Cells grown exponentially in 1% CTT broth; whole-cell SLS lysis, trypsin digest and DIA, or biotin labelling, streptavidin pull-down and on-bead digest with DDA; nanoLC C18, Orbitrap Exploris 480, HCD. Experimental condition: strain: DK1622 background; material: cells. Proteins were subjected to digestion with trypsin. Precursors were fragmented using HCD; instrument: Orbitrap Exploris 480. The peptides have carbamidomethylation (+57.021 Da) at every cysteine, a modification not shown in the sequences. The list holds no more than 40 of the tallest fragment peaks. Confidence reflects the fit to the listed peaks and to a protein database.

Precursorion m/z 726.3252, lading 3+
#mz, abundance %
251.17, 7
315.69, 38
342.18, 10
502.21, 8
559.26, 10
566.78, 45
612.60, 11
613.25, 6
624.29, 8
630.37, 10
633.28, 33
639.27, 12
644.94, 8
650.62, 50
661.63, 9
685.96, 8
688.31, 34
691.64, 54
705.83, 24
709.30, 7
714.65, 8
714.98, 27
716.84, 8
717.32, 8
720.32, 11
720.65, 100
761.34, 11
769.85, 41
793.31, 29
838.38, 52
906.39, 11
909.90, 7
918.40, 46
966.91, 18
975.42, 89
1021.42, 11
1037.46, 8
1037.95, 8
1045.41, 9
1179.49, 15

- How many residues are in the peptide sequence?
  It contains 17 residues.

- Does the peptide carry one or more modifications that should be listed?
  None.

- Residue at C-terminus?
  R (arginine).

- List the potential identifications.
  NLNCHQYDNCLDEAVRR - very high

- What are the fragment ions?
  y4++ (251.17) | y5++ (315.69) | b3 (342.18) | b4 (502.21) | y9++ (566.78) | y14+++ (612.60) | y10++ (624.29) | y5 (630.37) | b5 (639.27) | y15+++ (650.62) | y16+++ (688.31) | y11++ (705.83) | precursor-H2O+++ (720.32) | precursor-NH3+++ (720.65) | y12-NH3++ (761.34) | y12++ (769.85) | y13++ (838.38) | y14++ (918.40) | y15-NH3++ (966.91) | y15++ (975.42) | b8 (1045.41)
Probably mixed in: TGLGTDICPSCNR, charge 2, m/z 725.82; its peaks: y5 (633.28) | y6 (793.31) | y7 (906.39) | y8 (1021.42) | y10 (1179.49)